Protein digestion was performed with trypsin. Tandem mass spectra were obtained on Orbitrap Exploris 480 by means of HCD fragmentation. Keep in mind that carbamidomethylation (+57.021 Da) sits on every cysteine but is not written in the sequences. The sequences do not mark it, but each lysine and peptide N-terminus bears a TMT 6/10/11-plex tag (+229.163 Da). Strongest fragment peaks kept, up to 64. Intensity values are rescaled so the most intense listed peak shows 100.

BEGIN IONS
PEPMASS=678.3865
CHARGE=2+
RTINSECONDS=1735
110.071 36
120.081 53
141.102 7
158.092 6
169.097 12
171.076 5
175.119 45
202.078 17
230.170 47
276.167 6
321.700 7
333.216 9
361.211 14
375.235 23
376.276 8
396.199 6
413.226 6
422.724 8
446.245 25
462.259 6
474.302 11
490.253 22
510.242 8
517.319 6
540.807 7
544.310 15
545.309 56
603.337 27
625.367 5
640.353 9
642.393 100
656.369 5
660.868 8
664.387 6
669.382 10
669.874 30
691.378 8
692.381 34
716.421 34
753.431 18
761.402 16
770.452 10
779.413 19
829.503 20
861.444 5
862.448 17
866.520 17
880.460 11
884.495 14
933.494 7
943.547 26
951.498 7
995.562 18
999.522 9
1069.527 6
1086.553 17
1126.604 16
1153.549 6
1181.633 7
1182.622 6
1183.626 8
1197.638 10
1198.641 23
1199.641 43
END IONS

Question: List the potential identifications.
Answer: MELIINHTR (99%)

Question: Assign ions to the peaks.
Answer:
y1: 175.119
y2: 276.167
y3: 413.226
y5: 640.353
y6: 753.431
y7: 866.520
y8: 995.562
b1: 361.211
b2: 490.253
b3: 603.337
b4: 716.421
b5: 829.503
b6: 943.547
b7(2+): 540.807
y1-NH3: 158.092
y3-NH3: 396.199
y4-NH3: 510.242
a1: 333.216
a2: 462.259
parent-H2O(2+): 669.382
parent-NH3(2+): 669.874
imm(H): 110.071
intact tag: 230.170

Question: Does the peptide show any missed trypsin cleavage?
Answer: No site was missed.

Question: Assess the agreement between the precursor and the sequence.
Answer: The expected m/z is 678.3870, making the error -0.7 ppm.

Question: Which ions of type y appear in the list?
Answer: y1, y2, y3, y5, y6, y7 and y8.

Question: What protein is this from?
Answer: Sulfur carrier protein ThiS (thiS, A0AAD1DW22, Chryseobacterium indologenes), residues 1 to 9.